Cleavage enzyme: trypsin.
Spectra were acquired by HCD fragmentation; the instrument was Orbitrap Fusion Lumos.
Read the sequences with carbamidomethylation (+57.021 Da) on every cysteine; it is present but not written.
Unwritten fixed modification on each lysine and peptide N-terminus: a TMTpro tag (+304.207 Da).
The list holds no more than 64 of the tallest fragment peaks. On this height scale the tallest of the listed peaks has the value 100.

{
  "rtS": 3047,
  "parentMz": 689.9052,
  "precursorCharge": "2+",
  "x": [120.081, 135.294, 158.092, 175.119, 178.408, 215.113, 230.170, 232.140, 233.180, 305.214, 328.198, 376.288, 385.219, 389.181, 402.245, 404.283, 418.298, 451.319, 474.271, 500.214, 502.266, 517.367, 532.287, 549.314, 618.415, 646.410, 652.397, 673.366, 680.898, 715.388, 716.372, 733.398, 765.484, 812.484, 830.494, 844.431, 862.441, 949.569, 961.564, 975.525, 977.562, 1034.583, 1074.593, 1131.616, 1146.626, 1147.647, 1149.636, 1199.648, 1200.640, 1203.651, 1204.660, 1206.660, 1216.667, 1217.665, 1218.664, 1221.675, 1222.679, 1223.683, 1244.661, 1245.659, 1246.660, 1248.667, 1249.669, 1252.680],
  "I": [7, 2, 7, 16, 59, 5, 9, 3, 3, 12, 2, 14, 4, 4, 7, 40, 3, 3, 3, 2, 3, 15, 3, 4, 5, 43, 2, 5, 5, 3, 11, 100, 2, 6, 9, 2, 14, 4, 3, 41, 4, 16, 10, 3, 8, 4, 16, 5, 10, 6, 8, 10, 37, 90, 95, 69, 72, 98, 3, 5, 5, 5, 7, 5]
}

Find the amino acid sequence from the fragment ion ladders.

In neutral form, the 2+ precursor at m/z 689.9052 has a mass of 1377.796 Da.

y ions in order from the C-terminus, measured from water plus a proton (19.018):
y1 175.119: +156.101 = R
y2 232.140: +57.021 = G
y4 402.245: +170.105 = possibly A + V, or G + L/I (order not shown)
y5 549.314: +147.069 = F
y7 733.398: +184.084 = possibly P + S (order not shown)
y8 862.441: +129.043 = E
y9 975.525: +113.084 = L/I
Last y -> MH+ (whole peptide): 403.28 = V with the terminal +304.21

b ions read from the N-terminal end; the starting point is a proton (1.007):
b1 404.283: +403.276 = V with the terminal +304.21
b2 517.367: +113.084 = L/I
b3 646.410: +129.043 = E
b5 830.494: +184.084 = possibly P + S (order not shown)
b6 977.562: +147.068 = F
b7 1034.583: +57.021 = G
(MH+ - H2O) less the final b ion: 326.21 = a gap (residues unknown)

From b 1034.583, y 232.140 and the neutral mass: 113.09 = L/I

That gives VLE[184.084 Da]FGLGR; these steps do not settle the rest. Read L as L or I.

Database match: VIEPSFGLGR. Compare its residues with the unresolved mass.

PS weighs 184.085, for the gap of 184.084.
Whole peptide: calculated 1377.794 Da, measured 1377.796.

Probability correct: 99%
Matched peaks: y1 at 175.12, y2 at 232.14, y4 at 402.25, y5 at 549.31, y7 at 733.40, y8 at 862.44, y9 at 975.53, b1 at 404.28, b2 at 517.37, b3 at 646.41, b5 at 830.49, b6 at 977.56, b7 at 1034.58, y1-17 at 158.09, y2-17 at 215.11, y3-17 at 328.20, y4-17 at 385.22, y5-17 at 532.29, y7-18 at 715.39, y7-17 at 716.37, y8-18 at 844.43, b5-18 at 812.48, a1 at 376.29, a3 at 618.42, a6 at 949.57, precursor-18^2 at 680.90, internal PSFG at 389.18, internal PSFGL at 502.27, F immonium at 120.08, intact tag at 305.21